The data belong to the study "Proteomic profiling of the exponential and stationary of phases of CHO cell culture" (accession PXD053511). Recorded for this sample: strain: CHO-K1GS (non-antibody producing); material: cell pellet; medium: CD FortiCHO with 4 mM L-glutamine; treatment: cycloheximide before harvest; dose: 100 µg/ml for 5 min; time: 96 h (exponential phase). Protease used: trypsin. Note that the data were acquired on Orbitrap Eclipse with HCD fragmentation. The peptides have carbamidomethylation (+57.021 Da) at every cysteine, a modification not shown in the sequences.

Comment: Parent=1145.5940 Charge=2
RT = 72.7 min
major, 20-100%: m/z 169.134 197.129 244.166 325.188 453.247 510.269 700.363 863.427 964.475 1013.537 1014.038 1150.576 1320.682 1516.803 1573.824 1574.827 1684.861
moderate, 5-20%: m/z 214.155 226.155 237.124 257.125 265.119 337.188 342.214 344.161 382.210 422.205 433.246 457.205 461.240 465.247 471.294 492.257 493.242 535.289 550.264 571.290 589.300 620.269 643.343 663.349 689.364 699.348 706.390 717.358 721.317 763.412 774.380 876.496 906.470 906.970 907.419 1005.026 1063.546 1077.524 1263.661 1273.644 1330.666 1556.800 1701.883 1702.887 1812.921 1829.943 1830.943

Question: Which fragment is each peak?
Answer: 244.166 y2, 471.294 y4, 643.343 y6, 700.363 y7, 863.427 y8, 964.475 y9, 1063.546 y10, 1150.576 y11, 1263.661 y12, 1320.682 y13, 1516.803 y15, 1573.824 y16, 1701.883 y17, 1829.943 y18, 1013.537 y20 2+, 265.119 b2, 461.240 b4, 589.300 b5, 717.358 b6, 774.380 b7, 226.155 y2-H2O, 1556.800 y16-NH3, 1684.861 y17-NH3, 1812.921 y18-NH3, 906.470 y18-H2O 2+, 906.970 y18-NH3 2+, 1005.026 y20-NH3 2+, 344.161 b3-H2O, 571.290 b5-H2O, 699.348 b6-H2O, 237.124 a2, 433.246 a4, 689.364 a6, 169.134 internal PV-CO, 197.129 internal PV, 257.125 internal QQ, 325.188 internal PVQ, 382.210 internal QGPV, 453.247 internal PVQQ, 510.269 internal PVQQG, 1014.038 y20 2+ isotope, 1574.827 y16 isotope, 1702.887 y17 isotope, 1830.943 y18 isotope

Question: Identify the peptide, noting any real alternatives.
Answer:
1) YTPVQQGPVGISVTYGGDNIPK (0.99)

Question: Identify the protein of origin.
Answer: Filamin, alpha (Flna, A0A8C2LZW1), residues 937 to 958 (not unique: other genes encoding it, 2).